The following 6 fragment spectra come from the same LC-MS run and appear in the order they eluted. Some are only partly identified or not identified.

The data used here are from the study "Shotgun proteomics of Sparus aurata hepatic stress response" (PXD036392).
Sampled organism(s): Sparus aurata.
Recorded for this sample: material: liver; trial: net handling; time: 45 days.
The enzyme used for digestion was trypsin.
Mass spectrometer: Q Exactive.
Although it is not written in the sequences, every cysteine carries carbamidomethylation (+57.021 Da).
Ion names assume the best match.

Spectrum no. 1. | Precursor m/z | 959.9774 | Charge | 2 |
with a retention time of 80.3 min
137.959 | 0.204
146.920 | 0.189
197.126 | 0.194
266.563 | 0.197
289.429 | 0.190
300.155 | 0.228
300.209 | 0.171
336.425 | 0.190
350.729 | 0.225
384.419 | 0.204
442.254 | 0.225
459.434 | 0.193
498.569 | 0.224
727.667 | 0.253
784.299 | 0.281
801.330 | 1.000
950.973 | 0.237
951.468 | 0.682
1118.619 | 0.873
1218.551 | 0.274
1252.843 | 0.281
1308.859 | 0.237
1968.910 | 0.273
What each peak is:
y10	1118.619
b7	801.330
b7-NH3	784.299
prec-H2O²⁺	950.973
prec-NH3²⁺	951.468
Best hit: RPSANCDPYGVTEALIR (60%)
Measured neutral mass: 1917.940 Da

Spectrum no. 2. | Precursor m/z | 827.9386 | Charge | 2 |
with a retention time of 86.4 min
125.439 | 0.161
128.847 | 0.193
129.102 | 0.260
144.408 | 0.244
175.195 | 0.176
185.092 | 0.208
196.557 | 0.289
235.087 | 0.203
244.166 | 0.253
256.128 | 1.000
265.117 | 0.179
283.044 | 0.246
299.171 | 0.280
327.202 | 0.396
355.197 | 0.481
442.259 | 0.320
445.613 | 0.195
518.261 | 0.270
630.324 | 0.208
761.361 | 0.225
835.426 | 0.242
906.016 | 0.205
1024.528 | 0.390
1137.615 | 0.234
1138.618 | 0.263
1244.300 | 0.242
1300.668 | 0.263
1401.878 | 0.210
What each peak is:
y2	244.166
y10	1024.528
y11	1137.615
y12	1300.668
b2	185.092
b3	256.128
b4	355.197
b5	518.261
y1-H2O	129.102
a4	327.202
y11 13C	1138.618
Best hit: SPAVYIYTSGTTGLPK (90%)
Formula: C76H119N17O24
Theoretical neutral mass: 1653.8614 Da
Measured neutral mass: 1653.863 Da
Order not shown by the fragments: S1-P2, Y7-L14, P15-K16

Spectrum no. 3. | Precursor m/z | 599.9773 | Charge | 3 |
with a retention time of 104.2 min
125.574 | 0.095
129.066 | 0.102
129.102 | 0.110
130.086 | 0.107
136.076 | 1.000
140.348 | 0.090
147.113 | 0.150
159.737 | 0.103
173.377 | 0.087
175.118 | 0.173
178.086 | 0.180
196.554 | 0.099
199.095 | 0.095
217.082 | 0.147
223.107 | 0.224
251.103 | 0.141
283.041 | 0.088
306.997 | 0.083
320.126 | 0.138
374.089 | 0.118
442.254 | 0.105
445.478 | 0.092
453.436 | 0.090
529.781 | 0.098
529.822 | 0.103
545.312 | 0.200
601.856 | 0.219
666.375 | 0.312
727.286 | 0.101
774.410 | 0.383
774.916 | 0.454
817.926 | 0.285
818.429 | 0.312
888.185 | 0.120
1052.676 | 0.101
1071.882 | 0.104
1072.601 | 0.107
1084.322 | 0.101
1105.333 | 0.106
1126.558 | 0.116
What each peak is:
y1	175.118
y10²⁺	545.312
y11²⁺	601.856
y12²⁺	666.375
y14²⁺	774.410
y15²⁺	817.926
b2	251.103
y10-NH3	1072.601
b3-H2O	320.126
a2	223.107
int SE	217.082
imm. Y	136.076
y14²⁺ 13C	774.916
y15²⁺ 13C	818.429
Best hit: YSSEEIAMATVTALRR (90%)
Formula: C76H128N22O26S
Theoretical neutral mass: 1796.9091 Da
Source protein: Fructose-bisphosphate aldolase (ALDOC, A0A671WRF5)
Residues: 305-320
Measured neutral mass: 1796.910 Da
Order not shown by the fragments: S3-E4, A7-R15

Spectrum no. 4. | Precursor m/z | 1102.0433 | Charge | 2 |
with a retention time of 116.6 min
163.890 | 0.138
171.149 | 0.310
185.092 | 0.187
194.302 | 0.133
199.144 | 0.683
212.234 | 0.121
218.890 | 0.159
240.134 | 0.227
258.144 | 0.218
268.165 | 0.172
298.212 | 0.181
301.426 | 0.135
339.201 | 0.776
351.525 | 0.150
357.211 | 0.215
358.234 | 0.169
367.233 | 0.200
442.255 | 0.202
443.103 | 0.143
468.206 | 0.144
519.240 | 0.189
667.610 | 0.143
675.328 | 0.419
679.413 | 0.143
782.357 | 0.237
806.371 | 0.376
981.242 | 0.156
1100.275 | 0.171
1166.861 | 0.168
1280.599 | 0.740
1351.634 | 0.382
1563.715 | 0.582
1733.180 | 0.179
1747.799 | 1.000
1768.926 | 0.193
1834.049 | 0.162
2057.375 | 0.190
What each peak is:
y4	519.240
y6	675.328
y7	806.371
y11	1280.599
y12	1351.634
y14	1563.715
y14²⁺	782.357
y16	1747.799
b2	199.144
b3	298.212
y2-H2O	258.144
b4-H2O	367.233
a2	171.149
int PS	185.092
int VVSA	357.211
int PSPDA	468.206
Best hit: VVVSAPSPDAPMFVMGVNEEK (90%)
Formula: C97H155N23O31S2
Theoretical neutral mass: 2202.0701 Da
Source protein: Glyceraldehyde-3-phosphate dehydrogenase (GAPDHS, A0A671WFH9)
Residues: 118-138
Measured neutral mass: 2202.072 Da
Order not shown by the fragments: S4-A5, P6-S7, P8-D9, P11-V14, G16-V17, N18-K21

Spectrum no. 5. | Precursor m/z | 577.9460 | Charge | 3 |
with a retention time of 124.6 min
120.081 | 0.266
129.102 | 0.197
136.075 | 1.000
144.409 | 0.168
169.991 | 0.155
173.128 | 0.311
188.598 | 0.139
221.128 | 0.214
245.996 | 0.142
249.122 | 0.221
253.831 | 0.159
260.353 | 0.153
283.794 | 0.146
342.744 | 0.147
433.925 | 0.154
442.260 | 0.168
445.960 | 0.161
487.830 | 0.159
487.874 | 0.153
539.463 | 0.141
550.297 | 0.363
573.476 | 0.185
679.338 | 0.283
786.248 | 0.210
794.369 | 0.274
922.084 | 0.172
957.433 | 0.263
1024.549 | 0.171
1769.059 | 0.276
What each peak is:
y4	550.297
y5	679.338
y6	794.369
y7	957.433
b2	249.122
a2	221.128
imm. F	120.081
imm. Y	136.075
Best hit: TFVQADIYDEFVER (90%)
Formula: C79H114N18O26
Theoretical neutral mass: 1730.8152 Da
Source protein: aldehyde dehydrogenase (NAD(+)) (ALDH2, A0A671XID6)
Residues: 329-342
Measured neutral mass: 1730.816 Da
Order not shown by the fragments: T1-F2, V3-I7, F11-R14

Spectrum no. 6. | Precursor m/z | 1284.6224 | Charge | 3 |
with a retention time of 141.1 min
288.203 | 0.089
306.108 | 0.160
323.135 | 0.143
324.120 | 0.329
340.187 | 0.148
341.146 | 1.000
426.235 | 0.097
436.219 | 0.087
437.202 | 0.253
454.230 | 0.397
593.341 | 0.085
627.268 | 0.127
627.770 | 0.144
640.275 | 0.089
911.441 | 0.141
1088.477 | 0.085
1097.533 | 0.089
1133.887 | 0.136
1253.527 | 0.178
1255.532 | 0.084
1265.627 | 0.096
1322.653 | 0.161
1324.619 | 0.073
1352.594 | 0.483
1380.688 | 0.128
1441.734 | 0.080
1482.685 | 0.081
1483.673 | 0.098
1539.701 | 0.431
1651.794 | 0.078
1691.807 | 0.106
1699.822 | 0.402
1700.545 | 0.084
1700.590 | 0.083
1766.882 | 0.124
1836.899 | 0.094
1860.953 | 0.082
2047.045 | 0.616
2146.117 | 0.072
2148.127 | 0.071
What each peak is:
y5	593.341
y8	911.441
y10	1097.533
y12	1265.627
y13	1322.653
y14	1482.685
y15	1539.701
y18	1836.899
y20	2047.045
y21	2146.117
y32²⁺	1699.822
b3	341.146
b4	454.230
b3-H2O	323.135
b3-NH3	324.120
b4-H2O	436.219
b4-NH3	437.202
a4	426.235
int PEL	340.187
int PPANEM	640.275
Best hit: NPELPPANEMPESYHVPIALIGCGPASVSCASFLAR (90%)
Formula: C169H263N45O52S3
Theoretical neutral mass: 3850.8481 Da
Source protein: Dihydropyrimidine dehydrogenase [NADP(+)] (DPYD, A0A671UTQ1)
Residues: 170-205
Measured neutral mass: 3850.845 Da
Order not shown by the fragments: N1-E3, P5-H15, P17-I18, A19-I21, P25-A26, S27-V28, S29-A31, S32-R36